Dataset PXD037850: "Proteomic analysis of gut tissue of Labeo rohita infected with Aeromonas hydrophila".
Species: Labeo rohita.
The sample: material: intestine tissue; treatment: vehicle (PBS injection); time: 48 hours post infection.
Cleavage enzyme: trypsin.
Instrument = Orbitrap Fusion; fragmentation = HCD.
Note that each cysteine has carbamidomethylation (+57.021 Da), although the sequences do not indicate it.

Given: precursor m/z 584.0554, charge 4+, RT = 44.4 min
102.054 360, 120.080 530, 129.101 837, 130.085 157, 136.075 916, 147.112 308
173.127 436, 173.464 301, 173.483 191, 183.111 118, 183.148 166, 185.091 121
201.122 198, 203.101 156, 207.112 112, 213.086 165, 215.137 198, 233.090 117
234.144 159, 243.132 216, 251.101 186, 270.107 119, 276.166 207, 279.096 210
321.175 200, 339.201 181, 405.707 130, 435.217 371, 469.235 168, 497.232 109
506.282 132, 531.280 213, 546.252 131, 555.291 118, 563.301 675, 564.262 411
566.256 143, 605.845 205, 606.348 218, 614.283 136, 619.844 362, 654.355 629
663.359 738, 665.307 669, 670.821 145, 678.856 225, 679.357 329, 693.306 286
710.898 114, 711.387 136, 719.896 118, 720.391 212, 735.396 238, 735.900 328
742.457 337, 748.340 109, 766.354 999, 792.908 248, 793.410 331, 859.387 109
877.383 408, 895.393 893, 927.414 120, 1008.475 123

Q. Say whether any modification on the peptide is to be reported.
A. Yes, it is modified: deamidation on N9.

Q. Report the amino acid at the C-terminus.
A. Lysine [K].

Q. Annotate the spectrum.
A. 766.35 -> y7+, 895.39 -> y8+, 129.10 -> y1-H2O+, 663.36 -> b13++, 563.30 -> b11++, 665.31 -> y6+, 654.36 -> b13-H2O++, 120.08 -> immonium F, 173.13 -> int(IS-CO), 564.26 -> y5+, 877.38 -> y8-H2O+, 435.22 -> y4+, 619.84 -> b12++, 102.05 -> immonium E, 742.46 -> b6+, 147.11 -> y1+, 243.13 -> int(IE), 276.17 -> b2+, 321.18 -> y3+, 201.12 -> int(IS), 215.14 -> int(IE-CO), 339.20 -> int(PIQ), 234.14 -> y2+, 130.09 -> y1-NH3+, 203.10 -> int(TT), 711.39 -> b14-NH3++, 506.28 -> b9++, 546.25 -> y5-H2O+, 1008.48 -> y9+, 185.09 -> int(TT-H2O), 270.11 -> int(PGN(+0.98)), 183.11 -> int(IS-H2O), 719.90 -> b14++, 710.90 -> b14-H2O++, 748.34 -> y7-H2O+, 497.23 -> int(PGN(+0.98)GGI)

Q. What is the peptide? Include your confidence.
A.
1. FKKPIQPGN(+0.98)GGISIETTENSSK - very likely, 95%

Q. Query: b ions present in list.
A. b2, b6, b9, b11, b12, b13 and b14.

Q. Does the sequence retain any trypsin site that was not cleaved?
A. 1, C-terminal to K2.